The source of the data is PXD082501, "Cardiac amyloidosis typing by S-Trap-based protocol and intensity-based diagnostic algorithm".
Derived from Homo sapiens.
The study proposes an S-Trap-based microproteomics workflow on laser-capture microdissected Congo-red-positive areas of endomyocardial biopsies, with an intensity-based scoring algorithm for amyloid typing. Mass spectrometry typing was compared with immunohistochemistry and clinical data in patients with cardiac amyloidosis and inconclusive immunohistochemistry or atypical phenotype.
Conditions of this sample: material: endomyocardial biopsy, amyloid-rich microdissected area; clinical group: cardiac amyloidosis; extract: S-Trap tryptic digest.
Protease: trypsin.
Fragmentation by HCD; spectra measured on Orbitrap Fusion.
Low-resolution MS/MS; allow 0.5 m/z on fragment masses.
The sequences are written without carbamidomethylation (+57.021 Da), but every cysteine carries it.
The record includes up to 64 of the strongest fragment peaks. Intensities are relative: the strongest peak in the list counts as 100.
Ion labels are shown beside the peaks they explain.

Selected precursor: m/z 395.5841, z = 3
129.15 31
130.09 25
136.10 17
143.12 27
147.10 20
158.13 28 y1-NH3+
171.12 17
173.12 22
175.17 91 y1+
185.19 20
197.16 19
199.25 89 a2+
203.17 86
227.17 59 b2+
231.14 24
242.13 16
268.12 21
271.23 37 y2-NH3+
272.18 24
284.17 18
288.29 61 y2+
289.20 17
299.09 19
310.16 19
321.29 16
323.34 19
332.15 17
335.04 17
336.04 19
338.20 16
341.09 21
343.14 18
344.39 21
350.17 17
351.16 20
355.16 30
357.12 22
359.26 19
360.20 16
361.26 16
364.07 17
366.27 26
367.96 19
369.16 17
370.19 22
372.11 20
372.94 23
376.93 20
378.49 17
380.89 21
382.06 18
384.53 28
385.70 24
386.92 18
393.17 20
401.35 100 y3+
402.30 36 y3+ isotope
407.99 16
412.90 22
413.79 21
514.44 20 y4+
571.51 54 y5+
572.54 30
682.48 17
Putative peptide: IIATSQGLLIR
Match confidence: confident, 99%
Modifications: none
Formula: C53H97N15O15
Monoisotopic mass: 1183.7289 Da
Mass error: +1.4 ppm
Backbone bonds with an ion: 6 of 10
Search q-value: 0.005
Protein: Semaphorin-3C (SEMA3C, Q99985)